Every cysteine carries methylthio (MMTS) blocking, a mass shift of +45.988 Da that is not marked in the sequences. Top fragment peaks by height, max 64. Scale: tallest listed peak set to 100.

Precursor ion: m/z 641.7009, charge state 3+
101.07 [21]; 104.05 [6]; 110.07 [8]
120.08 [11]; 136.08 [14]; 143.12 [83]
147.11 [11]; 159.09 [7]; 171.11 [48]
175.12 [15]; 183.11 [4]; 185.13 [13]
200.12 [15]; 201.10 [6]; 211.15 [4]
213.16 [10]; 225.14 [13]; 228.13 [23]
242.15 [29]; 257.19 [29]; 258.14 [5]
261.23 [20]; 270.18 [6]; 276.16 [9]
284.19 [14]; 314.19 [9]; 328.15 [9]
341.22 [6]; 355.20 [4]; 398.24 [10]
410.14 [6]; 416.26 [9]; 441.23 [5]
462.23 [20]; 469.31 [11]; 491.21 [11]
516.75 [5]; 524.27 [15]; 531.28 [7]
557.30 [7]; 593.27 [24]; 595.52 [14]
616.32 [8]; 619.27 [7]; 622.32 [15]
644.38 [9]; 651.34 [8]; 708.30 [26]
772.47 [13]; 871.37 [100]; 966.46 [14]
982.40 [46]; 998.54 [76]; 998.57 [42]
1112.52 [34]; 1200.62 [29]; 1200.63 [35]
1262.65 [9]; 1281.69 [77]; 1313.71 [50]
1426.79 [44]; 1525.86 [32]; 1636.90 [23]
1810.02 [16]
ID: LGVQVLISDPEKLDQIR, 0.99
PTMs: none
Elemental formula: C85H147N23O27
Calculated mass: 1922.0837 Da
Precursor error: -1.5 ppm
Intensity explained: 38%
Neutral mass: 1922.081 Da
Peak labels:
imm Q	101.07
a2	143.12
b2	171.11
y1	175.12
y3-NH3++	200.12
b3	270.18
int. QVL	341.22
int. PEK	355.20
b4	398.24
y3	416.26
y4	531.28
y9++	557.30
y5	644.38
y6	772.47
y8	998.57
y10	1200.63
y11	1313.71
y12	1426.79
y13	1525.86
y14-NH3	1636.90
y16	1810.02

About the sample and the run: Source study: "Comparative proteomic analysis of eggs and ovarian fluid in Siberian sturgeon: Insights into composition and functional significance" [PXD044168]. The sample was obtained from Acipenser baerii. Digestion protease: trypsin. Measurements were performed with Orbitrap Exploris 480 as the instrument.